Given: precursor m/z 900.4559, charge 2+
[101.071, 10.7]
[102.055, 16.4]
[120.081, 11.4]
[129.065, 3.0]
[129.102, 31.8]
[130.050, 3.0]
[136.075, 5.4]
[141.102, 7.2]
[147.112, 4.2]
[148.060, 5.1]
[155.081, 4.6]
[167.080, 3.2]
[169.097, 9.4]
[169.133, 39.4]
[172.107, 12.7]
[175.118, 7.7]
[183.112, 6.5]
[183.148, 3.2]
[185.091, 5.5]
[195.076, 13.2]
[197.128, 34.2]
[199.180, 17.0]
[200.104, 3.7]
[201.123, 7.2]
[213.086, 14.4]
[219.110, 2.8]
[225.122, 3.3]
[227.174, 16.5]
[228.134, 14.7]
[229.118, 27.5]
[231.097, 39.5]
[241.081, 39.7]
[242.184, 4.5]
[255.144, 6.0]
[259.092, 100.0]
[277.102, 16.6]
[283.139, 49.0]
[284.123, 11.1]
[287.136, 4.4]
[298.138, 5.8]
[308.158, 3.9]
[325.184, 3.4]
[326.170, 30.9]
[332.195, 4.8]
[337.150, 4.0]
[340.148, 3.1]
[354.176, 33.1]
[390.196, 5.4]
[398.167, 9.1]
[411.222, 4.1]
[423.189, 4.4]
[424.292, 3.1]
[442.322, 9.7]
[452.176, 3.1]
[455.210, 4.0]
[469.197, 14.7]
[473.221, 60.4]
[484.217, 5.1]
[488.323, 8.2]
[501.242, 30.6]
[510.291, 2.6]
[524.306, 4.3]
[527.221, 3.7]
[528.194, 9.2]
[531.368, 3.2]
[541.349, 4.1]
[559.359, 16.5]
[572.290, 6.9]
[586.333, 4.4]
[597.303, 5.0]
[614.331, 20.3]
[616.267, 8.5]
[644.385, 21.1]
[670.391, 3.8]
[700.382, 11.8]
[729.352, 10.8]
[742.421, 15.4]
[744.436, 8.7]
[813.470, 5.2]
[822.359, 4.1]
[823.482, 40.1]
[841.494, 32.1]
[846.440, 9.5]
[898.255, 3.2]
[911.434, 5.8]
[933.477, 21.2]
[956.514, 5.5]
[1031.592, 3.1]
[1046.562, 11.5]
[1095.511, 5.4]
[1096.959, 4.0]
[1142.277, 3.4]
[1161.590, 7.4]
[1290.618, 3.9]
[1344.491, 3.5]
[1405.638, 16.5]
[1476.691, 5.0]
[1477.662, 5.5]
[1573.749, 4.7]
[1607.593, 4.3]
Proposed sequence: EEIDPGQAFIKVPVEE [firm, 99%]
Modified residues: none
Calculated monoisotopic mass: 1798.8989 Da
Precursor error: -0.9 ppm
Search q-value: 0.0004
Precursor neutral mass: 1798.897 Da
Order not fixed by the main ion series: I3-F9, P13-V14
What each peak is: 101.071 -> imm Q, 102.055 -> a1, 120.081 -> imm F, 130.050 -> y1-H2O, 148.060 -> y1, 231.097 -> a2, 241.081 -> b2-H2O, 259.092 -> b2, 277.102 -> y2, 283.139 -> int PGQ, 326.170 -> int IDP, 332.195 -> int AFI, 354.176 -> int PGQA, 398.167 -> int DPGQ, 424.292 -> int KVPV, 455.210 -> y4-H2O, 469.197 -> b4-H2O, 473.221 -> y4, 488.323 -> int FIKV, 501.242 -> int PGQAF, 572.290 -> y5, 614.331 -> int PGQAFI, 700.382 -> y6, 813.470 -> y7, 822.359 -> b8-H2O
Probable co-eluting peptide: INPADEDLSSDAWVLR (2+), giving 175.118 -> y1, 228.134 -> b2, 325.184 -> b3, 644.385 -> y5, 846.440 -> y7, 933.477 -> y8, 1046.562 -> y9, 1161.590 -> y10, 1476.691 -> y13, 1573.749 -> y14

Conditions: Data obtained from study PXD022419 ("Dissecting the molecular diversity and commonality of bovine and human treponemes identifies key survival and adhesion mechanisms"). Recorded for this sample: material: cell pellet. Proteins were digested with trypsin. Data acquired on Q Exactive.